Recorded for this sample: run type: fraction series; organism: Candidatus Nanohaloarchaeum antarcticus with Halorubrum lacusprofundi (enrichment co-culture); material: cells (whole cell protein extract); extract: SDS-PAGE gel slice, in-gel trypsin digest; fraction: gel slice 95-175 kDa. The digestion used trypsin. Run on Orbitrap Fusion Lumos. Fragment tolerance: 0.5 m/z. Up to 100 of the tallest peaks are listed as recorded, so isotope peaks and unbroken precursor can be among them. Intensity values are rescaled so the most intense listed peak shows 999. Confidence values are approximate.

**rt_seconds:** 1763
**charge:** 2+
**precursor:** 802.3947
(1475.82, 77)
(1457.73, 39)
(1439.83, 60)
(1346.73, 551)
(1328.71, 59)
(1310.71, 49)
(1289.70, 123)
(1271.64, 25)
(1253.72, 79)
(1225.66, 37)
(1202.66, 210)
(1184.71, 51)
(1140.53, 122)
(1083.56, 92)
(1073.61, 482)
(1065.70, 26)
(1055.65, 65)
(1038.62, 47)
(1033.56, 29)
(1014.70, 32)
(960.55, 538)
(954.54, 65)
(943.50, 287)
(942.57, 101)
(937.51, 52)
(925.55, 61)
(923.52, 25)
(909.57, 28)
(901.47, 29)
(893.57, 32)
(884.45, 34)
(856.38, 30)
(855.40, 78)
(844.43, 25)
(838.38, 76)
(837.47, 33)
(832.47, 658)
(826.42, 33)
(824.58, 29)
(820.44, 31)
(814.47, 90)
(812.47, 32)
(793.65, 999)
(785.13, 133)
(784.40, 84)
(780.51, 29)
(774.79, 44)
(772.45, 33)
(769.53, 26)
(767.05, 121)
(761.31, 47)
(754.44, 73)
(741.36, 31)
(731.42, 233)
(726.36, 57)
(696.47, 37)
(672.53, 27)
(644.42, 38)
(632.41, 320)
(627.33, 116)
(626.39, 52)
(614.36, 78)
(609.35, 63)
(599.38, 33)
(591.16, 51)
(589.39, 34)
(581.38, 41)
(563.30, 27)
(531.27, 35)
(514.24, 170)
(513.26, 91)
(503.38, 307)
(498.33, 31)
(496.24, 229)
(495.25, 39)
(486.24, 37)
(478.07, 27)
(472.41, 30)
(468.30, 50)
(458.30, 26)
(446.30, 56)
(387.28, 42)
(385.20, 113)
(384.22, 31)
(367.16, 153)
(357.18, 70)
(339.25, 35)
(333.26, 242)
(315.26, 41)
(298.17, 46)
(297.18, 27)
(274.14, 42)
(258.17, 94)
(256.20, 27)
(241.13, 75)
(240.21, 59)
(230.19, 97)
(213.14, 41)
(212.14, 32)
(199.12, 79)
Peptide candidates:
- QEGSELQTVEGIGEK, probability 99%
Theoretical neutral mass: 1602.7737 Da
Error: +0.7 ppm
Backbone bonds with an ion: 12 of 14
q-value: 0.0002
Precursor neutral mass: 1602.775 Da
Assignments:
a2+	230.19
b2-H2O+	240.21
b2-NH3+	241.13
b2+	258.17
b3-H2O+	297.18
b3-NH3+	298.17
y3+	333.26
b4-H2O+	384.22
b4-NH3+	385.20
y4+	446.30
y5+	503.38
b5-H2O+	513.26
b5-NH3+	514.24
b5+	531.27
y6-H2O+	614.36
b6-H2O+	626.39
b6-NH3+	627.33
y6+	632.41
b6+	644.42
y7+	731.42
b7-H2O+	754.44
b7+	772.45
precursor-H2O++	793.65
y8-H2O+	814.47
y8+	832.47
b8-H2O+	855.40
y9-H2O+	942.57
y9-NH3+	943.50
b9-H2O+	954.54
y9+	960.55
y10-H2O+	1055.65
y10+	1073.61
b10-H2O+	1083.56
b11-H2O+	1140.53
y11-H2O+	1184.71
y11+	1202.66
b12-H2O+	1253.72
b12+	1271.64
y12+	1289.70
b13-H2O+	1310.71
y13+	1346.73
y14+	1475.82